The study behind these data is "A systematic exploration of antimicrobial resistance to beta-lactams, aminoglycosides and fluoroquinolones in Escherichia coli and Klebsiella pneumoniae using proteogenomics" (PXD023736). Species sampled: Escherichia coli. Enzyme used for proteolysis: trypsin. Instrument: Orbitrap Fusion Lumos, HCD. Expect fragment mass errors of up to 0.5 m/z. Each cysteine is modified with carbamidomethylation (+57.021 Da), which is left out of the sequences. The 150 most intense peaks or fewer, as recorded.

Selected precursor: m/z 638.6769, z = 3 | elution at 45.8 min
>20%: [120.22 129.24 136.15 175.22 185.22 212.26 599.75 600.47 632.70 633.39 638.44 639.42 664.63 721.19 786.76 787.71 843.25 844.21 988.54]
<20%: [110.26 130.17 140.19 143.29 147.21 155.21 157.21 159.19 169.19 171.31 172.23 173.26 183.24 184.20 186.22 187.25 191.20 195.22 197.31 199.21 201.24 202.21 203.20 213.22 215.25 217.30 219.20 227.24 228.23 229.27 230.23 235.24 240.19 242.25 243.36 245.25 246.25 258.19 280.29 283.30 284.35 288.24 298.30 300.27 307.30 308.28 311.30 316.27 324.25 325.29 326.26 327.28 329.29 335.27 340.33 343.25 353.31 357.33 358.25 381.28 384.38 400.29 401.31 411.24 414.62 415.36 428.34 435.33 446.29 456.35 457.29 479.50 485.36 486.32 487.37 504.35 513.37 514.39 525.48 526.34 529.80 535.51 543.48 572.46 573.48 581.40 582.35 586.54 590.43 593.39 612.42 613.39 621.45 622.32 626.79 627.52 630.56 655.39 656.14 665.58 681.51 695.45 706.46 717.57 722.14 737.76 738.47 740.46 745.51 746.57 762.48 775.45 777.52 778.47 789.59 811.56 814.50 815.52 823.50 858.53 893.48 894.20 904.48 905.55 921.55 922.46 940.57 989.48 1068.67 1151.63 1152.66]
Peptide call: QTLMLELQEASRLPER
Confidence: almost certain, 99%
Modified residues: none | Formula: C81H140N24O27S | Share of listed intensity explained: 22% | Cleavages seen: 10 of 15 | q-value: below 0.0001 | Protein match: Arabinose 5-phosphate isomerase GutQ (gutQ, Q8X4S5) | Protein's organism: Escherichia coli | Order not fixed by the main ion series: Q8-R12, P14-E15
Annotation: y1 175.22, b2 230.23, b3 343.25, y3 401.31, y4 514.39, y9²⁺ 543.48, y10²⁺ 599.75, y11²⁺ 664.63, y12²⁺ 721.19, y13²⁺ 786.76, y14²⁺ 843.25, y15²⁺ 893.48